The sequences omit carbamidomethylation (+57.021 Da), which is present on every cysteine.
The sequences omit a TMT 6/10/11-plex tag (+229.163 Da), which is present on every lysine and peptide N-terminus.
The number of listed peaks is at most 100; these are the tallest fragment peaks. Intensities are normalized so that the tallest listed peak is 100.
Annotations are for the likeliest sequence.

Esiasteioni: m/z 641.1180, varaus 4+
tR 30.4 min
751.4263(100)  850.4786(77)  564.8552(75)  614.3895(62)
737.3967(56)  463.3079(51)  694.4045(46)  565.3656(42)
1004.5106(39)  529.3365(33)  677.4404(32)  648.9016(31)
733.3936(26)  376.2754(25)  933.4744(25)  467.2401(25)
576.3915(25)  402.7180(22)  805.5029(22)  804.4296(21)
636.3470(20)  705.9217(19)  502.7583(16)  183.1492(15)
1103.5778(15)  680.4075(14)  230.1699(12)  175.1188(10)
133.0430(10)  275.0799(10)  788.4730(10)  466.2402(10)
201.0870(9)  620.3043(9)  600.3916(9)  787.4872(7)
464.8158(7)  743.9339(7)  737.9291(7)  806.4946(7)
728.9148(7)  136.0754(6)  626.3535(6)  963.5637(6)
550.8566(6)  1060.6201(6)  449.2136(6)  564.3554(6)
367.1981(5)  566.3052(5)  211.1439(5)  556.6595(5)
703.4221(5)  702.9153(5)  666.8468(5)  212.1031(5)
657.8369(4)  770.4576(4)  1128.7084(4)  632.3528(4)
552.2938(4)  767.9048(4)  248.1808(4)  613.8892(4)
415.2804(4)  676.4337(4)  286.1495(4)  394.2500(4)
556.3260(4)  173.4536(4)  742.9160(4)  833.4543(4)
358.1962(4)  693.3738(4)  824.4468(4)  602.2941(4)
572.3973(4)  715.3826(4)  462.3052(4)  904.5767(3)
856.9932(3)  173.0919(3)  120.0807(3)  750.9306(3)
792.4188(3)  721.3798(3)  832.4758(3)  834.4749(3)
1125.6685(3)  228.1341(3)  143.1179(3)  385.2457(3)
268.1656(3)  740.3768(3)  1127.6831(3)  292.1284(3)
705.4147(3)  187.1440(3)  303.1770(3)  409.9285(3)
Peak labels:
C(cam) immonium: 133.0430
Y immonium: 136.0754
int(TA): 173.0919
y1: 175.1188
int(PI-CO): 183.1492
int(EA): 201.0870
int(PI): 211.1439
int(NP): 212.1031
cleaved tag: 230.1699
int(CN): 275.0799
y2-NH3: 286.1495
int(YQ): 292.1284
y2: 303.1770
int(ITAV): 385.2457
b3++: 415.2804
y3-NH3: 449.2136
b4++: 464.8158
y3: 466.2402
b5++: 529.3365
b6++: 564.8552
b7++: 614.3895
y5: 636.3470
b8++: 694.4045
y6: 737.3967
b9-NH3++: 742.9160
b9++: 751.4263
y7-H2O: 832.4758
y7-NH3: 833.4543
y7: 850.4786
y8: 963.5637
y9: 1060.6201
b6: 1128.7084
Assignment: LKEVEAVCNPIITAVYQR 99%
Molecular formula: C109[13C]8H195N27[15N]2O32S
Mass error: -0.9 ppm
Bond coverage: 14 of 17

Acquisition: Taxonomy: Arabidopsis thaliana. Recorded for this sample: material: seedling. Digestion of the proteins employed trypsin. Fragmentation by HCD; spectra measured on Q Exactive.